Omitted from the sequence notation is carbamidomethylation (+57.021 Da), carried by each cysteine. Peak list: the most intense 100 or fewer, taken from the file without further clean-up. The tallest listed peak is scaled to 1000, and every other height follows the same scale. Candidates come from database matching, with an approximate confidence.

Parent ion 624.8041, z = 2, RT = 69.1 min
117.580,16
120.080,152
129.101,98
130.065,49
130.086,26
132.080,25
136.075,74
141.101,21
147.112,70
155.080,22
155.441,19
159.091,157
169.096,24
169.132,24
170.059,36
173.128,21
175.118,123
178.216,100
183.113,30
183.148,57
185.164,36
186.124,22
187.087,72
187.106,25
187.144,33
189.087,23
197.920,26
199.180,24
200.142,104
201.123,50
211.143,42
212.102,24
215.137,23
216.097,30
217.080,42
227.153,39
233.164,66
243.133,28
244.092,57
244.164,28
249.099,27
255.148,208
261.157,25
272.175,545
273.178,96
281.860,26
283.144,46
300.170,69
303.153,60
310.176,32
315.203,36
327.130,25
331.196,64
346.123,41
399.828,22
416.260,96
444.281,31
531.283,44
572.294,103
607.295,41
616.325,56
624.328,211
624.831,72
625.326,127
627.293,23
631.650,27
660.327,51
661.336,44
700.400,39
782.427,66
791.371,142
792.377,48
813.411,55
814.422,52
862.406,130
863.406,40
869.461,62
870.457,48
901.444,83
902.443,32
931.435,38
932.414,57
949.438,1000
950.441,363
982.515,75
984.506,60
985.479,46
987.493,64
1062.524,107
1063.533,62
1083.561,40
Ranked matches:
1) WISAMEDQLR (99%)
Modified residues: none; Share of listed intensity explained: 49%; Bonds covered: 8 of 9; Protein match: Spectrin beta chain, erythrocytic (SPTB, P11277); Residues: 1394-1403; Observed mass: 1247.594 Da
Ions assigned: Imm-W (159.091) | int(IS-CO) (173.128) | y(1) (175.118) | int(IS-H2O) (183.113) | int(IS) (201.123) | int(DQ-CO) (216.097) | int(DQ) (244.092) | a(2) (272.175) | a(2) 13C (273.178) | b(2) (300.170) | y(3) (416.260) | y(4) (531.283) | y(5) (660.327) | y(5) 13C (661.336) | y(6) (791.371) | y(6) 13C (792.377) | y(7) (862.406) | y(7) 13C (863.406) | y(8)-H2O (931.435) | y(8)-NH3 (932.414) | y(8) (949.438) | y(8) 13C (950.441) | y(9) (1062.524) | y(9) 13C (1063.533)

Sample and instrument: The sample under study is from Homo sapiens. The sample: material: retinal pigment epithelium, organelle-enriched fraction; clinical group: early AMD (Minnesota Grading System stage 2). Cleavage enzyme: trypsin. For these measurements the instrument was Orbitrap Fusion Lumos.